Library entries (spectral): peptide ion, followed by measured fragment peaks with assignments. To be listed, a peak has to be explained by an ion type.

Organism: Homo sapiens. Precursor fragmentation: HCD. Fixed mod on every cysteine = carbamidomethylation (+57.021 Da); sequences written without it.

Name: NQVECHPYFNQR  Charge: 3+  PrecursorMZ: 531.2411
(110.0712, 401) (imm H)|(120.0805, 76) (imm F)|(133.0424, 84) (imm C(cam))|(136.0756, 331) (imm Y)|(175.1182, 111) (y1)
(201.1236, 27) (int(VE-CO))|(226.0823, 192) (b2-NH3)|(229.1176, 22) (int(VE))|(233.1274, 73) (int(PY-CO))|(243.1080, 180) (b2)
(261.1230, 21) (int(PY))|(270.1031, 33) (int(CH-CO))|(298.0967, 152) (int(CH))|(303.1767, 27) (y2)|(342.1761, 23) (b3)
(389.1485, 33) (int(VEC))|(409.1286, 30) (int(ECH-H2O))|(412.7061, 235) (y6++)|(417.2208, 96) (y3)|(427.1386, 82) (int(ECH))
(481.2403, 142) (y7++)|(526.2076, 45) (int(VECH))|(547.2659, 25) (y4-NH3)|(561.2502, 151) (y8++)|(564.2863, 156) (y4)
(616.7667, 341) (y9-H2O++)|(625.7704, 219) (y9++)|(675.3032, 236) (y10++)|(727.3554, 149) (y5)|(730.8249, 38) (y11-NH3++)
(807.3729, 28) (y6-NH3)|(824.4039, 1000) (y6)|(961.4579, 83) (y7)
Estimated confidence: 0.99